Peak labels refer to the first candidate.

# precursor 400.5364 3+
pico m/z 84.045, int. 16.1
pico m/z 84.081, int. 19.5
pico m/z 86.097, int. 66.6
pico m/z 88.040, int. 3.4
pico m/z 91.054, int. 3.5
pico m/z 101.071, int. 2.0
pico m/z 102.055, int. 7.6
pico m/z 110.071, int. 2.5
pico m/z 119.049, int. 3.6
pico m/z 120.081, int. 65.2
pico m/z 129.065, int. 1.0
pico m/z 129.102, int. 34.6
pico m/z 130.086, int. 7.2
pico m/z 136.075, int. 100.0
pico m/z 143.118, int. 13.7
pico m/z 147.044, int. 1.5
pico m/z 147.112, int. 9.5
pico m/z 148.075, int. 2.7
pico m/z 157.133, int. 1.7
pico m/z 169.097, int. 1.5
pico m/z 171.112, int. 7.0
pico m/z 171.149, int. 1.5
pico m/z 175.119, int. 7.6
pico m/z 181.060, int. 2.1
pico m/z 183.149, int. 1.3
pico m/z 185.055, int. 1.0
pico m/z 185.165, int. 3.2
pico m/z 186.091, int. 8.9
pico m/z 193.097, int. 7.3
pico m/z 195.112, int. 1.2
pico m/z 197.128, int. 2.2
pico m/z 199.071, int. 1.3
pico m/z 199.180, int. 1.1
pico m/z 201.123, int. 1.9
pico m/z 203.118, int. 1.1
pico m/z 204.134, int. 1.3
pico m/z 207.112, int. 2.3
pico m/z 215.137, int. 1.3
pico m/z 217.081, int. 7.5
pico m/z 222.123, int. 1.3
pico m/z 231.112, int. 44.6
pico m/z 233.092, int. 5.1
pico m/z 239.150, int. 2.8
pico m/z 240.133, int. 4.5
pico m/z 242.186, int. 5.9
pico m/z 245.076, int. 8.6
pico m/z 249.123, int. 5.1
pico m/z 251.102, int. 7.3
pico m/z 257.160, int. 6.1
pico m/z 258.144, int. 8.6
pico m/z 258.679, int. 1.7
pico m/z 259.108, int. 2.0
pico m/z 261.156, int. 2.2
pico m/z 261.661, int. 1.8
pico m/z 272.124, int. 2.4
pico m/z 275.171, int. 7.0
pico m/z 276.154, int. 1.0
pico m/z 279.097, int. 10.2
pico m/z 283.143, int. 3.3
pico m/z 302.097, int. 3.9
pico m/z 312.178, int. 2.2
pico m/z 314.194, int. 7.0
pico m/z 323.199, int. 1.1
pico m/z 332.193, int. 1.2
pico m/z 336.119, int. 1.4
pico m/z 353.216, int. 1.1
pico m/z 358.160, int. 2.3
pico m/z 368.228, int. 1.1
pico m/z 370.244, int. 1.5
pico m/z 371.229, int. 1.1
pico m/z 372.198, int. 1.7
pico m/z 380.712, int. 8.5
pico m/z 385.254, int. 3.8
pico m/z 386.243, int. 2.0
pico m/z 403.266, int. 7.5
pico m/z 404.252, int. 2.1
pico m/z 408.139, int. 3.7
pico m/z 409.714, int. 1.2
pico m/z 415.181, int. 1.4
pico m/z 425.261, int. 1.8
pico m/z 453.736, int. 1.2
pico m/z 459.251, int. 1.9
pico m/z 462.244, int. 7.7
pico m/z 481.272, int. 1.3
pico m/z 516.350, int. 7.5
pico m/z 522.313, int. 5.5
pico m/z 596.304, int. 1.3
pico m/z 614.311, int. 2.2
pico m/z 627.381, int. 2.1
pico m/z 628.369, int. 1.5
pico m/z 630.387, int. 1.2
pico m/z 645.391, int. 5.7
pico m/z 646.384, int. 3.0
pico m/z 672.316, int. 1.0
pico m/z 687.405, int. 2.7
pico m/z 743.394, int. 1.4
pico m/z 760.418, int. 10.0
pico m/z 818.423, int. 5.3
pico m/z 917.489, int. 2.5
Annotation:
  147.112 y1
  275.171 y2
  403.266 y3
  516.350 y4
  258.679 y4++
  645.391 y5
  323.199 y5++
  760.418 y6
  380.712 y6++
  462.244 y7++
  129.102 y1-H2O
  130.086 y1-NH3
  257.160 y2-H2O
  258.144 y2-NH3
  385.254 y3-H2O
  386.243 y3-NH3
  627.381 y5-H2O
  628.369 y5-NH3
  314.194 y5-H2O++
  743.394 y6-NH3
  372.198 y6-NH3++
  453.736 y7-NH3++
  259.108 b2-H2O
  102.055 a1
  249.123 a2
  217.081 int. DE-CO
  242.186 int. LK
  245.076 int. DE
  251.102 int. YD-CO
  279.097 int. YD
  353.216 int. ELK-H2O
  358.160 int. DEL
  370.244 int. LKQ
  371.229 int. ELK
  408.139 int. YDE
  84.045 immonium E-H2O
  84.081 immonium K-NH3
  86.097 immonium L/I
  88.040 immonium D
  101.071 immonium Q
  120.081 immonium F
  136.075 immonium Y
Putative peptide: EFYDELKQK
P(correct): 0.99
Precursor mass error: +0.3 ppm | Protein's organism: Phaeodactylum tricornutum | Measured neutral mass: 1198.587 Da | Order not shown by the fragments: E1-F2

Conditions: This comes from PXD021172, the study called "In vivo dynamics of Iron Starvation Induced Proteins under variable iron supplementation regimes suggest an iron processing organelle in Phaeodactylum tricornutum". The sample was sourced from Phaeodactylum tricornutum. The sample: material: cells. For digestion, trypsin was used. Instrument used: Q Exactive Plus.